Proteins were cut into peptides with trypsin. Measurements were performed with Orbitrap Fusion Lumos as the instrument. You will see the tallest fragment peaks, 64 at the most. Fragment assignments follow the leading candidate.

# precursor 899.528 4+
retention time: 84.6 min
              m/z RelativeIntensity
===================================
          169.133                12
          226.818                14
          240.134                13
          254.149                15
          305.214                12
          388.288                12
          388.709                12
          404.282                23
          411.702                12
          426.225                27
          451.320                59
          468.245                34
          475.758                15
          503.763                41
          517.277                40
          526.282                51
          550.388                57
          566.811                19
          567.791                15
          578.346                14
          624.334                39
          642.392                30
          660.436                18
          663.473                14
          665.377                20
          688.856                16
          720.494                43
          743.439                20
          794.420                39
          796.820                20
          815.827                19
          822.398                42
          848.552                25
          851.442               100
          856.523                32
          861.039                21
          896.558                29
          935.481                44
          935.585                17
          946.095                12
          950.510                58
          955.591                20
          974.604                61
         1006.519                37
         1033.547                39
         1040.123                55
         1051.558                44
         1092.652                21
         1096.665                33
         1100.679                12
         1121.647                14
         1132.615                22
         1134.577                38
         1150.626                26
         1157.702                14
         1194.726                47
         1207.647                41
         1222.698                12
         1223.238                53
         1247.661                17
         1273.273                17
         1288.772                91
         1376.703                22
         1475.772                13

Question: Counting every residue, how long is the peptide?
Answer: 30 amino acid residues.

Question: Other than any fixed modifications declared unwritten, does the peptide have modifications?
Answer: Yes, the peptide is modified: a TMTpro tag on the N-terminus and a TMTpro tag on K18.

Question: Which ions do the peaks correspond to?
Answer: [(642.392, "y6"), (743.439, "y7 +T"), (856.523, "y8 +L"), (955.591, "y9 +V"), (1092.652, "y10 +H"), (1288.772, "y12 +PV"), (861.039, "y13++ +K[+304.2071]"), (896.558, "y14++ +A"), (946.095, "y15++ +V"), (974.604, "y16++ +G"), (1040.123, "y17++ +M"), (1096.665, "y18++ +L"), (1194.726, "y20++ +PV"), (796.820, "y20+++"), (1223.238, "y21++ +G"), (815.827, "y21+++"), (404.282, "b1 +[+304.2071]-V"), (578.346, "b3 +SS"), (665.377, "b4 +S"), (794.420, "b5 +E"), (851.442, "b6 +G"), (950.510, "b7 +V"), (1051.558, "b8 +T"), (1150.626, "b9 +V"), (1207.647, "b10 +G"), (1033.547, "b8-H2O"), (1132.615, "b9-H2O"), (254.149, "int. VGP"), (660.436, "int. GVAK[+304.2071]"), (305.214, "cleaved tag")]

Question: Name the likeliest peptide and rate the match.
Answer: [+304.2071]-VSSSEGVTVGPVLMGVAK[+304.2071]PVHVLTPIASVR
How sure: confident, 99%
Likely co-fragmented peptide: [+304.2071]-MQEEIAQLEVTGESGAGLVK[+304.2071], 3+, precursor 899.82. Ions: y1 451.320, y2 550.388, y3 663.473, y4 720.494, b4 822.398, y6 848.552, b5 935.481, y7 935.585, b6 1006.519, y9 1121.647, b7 1134.577, y10 1222.698, b8 1247.661, b9 1376.703, b10 1475.772